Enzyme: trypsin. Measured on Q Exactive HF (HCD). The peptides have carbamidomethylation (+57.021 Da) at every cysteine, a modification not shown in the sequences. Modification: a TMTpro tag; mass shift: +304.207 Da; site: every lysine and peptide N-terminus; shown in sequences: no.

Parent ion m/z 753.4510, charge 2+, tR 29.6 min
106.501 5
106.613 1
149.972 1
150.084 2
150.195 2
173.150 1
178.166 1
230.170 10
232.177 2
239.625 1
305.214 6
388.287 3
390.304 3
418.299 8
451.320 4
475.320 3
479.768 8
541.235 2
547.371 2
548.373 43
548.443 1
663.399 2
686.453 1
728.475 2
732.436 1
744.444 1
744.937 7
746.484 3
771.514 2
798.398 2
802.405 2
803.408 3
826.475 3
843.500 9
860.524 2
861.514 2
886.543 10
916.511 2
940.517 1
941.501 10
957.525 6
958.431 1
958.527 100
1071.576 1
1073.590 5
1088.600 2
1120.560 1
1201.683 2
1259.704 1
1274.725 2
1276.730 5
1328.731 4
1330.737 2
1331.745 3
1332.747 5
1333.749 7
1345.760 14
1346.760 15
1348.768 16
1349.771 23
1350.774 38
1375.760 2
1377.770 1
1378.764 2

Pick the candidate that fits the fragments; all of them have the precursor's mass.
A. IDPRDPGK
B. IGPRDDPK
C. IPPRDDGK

B, that is, IGPRDDPK. Per candidate, the matched b and y ions number 3 for A, 10 for B and 3 for C.

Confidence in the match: 0.99
Fragment assignments:
958.527: b6
548.373: y2
941.501: b6-NH3
843.500: b5
418.299: b1
479.768: b6 2+
744.937: prec-NH3 2+
305.214: intact tag
451.320: y1
390.304: a1
826.475: b5-NH3
475.320: b2
728.475: b4
663.399: y3
1088.600: y7
916.511: y5-H2O
744.444: prec-H2O 2+
940.517: b6-H2O
1071.576: y7-NH3